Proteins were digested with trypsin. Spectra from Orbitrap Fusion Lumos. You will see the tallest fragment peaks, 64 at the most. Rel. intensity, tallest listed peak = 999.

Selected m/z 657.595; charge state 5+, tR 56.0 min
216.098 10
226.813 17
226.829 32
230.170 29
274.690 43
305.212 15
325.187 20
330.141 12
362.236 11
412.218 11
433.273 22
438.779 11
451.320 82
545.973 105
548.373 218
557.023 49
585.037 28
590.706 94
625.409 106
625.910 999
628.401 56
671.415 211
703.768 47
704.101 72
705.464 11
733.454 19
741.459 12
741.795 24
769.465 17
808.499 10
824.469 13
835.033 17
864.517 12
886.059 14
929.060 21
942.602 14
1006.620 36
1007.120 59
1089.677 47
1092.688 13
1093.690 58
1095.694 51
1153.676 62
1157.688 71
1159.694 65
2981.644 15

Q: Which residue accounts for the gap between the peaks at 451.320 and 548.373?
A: Here the gap is 97.053, a match for proline (P) with its residue mass of 97.053.

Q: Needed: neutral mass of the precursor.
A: Mass (neutral) 3282.939 Da, computed as (m/z − 1.00728) × 5.

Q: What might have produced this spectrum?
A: [TMTpro]-K[TMTpro]GK[TMTpro]ANTGVTLEPINSQNAPK[TMTpro] 98%

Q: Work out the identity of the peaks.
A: {"y1+ +K[TMTpro]": 451.320, "y2+ +P": 548.373, "y2++": 274.690, "y4+ +NA": 733.454, "b8++": 835.033, "b8+++": 557.023, "b9+++ +T": 590.706, "b10+++ +L": 628.401, "b11++ +E": 1006.620, "b11+++": 671.415, "b12+++ +P": 703.768, "b13+++ +I": 741.459, "b14-H2O++": 1159.694, "int PIN": 325.187, "int NSQ": 330.141, "int PINS": 412.218, "tag ion": 305.212, "b12+++ iso1": 704.101, "b13+++ iso1": 741.795, "b11++ iso1": 1007.120}